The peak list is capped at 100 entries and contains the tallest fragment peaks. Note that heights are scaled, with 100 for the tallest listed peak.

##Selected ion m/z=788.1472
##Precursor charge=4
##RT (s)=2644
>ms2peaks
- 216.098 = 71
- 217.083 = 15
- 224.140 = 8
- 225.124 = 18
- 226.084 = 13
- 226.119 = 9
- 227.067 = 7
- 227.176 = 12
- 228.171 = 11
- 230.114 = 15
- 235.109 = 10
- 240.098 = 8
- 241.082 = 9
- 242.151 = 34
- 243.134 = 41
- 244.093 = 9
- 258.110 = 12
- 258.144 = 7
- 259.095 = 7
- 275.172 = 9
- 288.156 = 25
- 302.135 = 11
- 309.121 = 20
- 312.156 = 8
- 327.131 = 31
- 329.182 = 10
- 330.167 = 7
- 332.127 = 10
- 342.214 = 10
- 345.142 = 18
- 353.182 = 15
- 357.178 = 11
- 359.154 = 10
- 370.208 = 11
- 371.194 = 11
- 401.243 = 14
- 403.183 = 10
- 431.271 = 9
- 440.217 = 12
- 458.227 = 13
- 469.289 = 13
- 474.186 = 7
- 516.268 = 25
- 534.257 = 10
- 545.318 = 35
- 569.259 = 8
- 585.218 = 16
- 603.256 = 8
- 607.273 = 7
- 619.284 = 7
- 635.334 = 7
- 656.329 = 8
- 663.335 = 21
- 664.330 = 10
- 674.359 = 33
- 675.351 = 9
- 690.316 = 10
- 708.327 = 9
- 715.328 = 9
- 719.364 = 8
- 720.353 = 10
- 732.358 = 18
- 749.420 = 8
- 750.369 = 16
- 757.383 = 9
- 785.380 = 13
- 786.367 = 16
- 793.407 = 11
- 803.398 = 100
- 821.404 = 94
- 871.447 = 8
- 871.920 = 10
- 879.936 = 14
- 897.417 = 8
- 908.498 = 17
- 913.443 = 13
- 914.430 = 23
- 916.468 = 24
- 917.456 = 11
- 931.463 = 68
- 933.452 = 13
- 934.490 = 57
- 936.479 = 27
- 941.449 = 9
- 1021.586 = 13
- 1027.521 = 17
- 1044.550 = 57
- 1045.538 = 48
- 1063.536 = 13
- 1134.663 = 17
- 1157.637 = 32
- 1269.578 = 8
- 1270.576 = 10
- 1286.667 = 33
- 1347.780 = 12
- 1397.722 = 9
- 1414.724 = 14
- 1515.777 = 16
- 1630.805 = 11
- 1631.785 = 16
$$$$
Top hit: LTK(+58.01)DFSALESQLQDTQELLQEENRQK (confidence 70%) or none of these (confidence 30%)
Observed mass: 3148.560 Da
Peak labels: int. SQ = 216.098, int. ES = 217.083, int. LE-H2O = 225.124, int. LL = 227.176, int. TQ = 230.114, int. FS = 235.109, int. QE-H2O = 240.098, int. EE-H2O = 241.082, int. QL = 242.151, int. LE = 243.134, int. QD = 244.093, int. QE = 258.110, y2-NH3 = 258.144, int. EE = 259.095, y2 = 275.172, int. TK(+58.01) = 288.156, int. K(+58.01)D = 302.135, int. LES-H2O = 312.156, int. ESQ-H2O = 327.131, int. SQL = 329.182, int. LES = 330.167, int. ESQ = 345.142, int. QEL-H2O = 353.182, int. LQD = 357.178, int. TQE = 359.154, int. QLQ = 370.208, int. QEL = 371.194, b3 = 401.243, int. TK(+58.01)D = 403.183, y3 = 431.271, int. LESQ = 458.227, int. DTQE = 474.186, b4 = 516.268, y4 = 545.318, b5 = 663.335, y5 = 674.359, b6-H2O = 732.358, b6 = 750.369, y6-NH3 = 786.367, a7 = 793.407, y6 = 803.398, b7 = 821.404, y14(2+) = 879.936, y7-H2O = 913.443, y7-NH3 = 914.430, b8-NH3 = 917.456, y7 = 931.463, b8 = 934.490, y15(2+) = 936.479, y8-NH3 = 1027.521, y8 = 1044.550, b9 = 1063.536, y9 = 1157.637, y10 = 1286.667, y11 = 1414.724, y12 = 1515.777, y13 = 1630.805

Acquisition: Sampled organism(s): Homo sapiens. Co-immunoprecipitation with an anti-His tag antibody coupled to LC-MS/MS was used to identify proteins that bind recombinant TSG-6 in human primary hepatic stellate cells. Cells were given recombinant TSG-6 or vehicle (PBS) and harvested after 1 or 2 hours. Recorded for this sample: material: primary hepatic stellate cells; treatment: recombinant His-tagged TSG-6; time: 2 h; extract: anti-His tag co-immunoprecipitation. Enzymatic digestion was performed using trypsin. Instrument used: Orbitrap Fusion. Fragmentation used: HCD.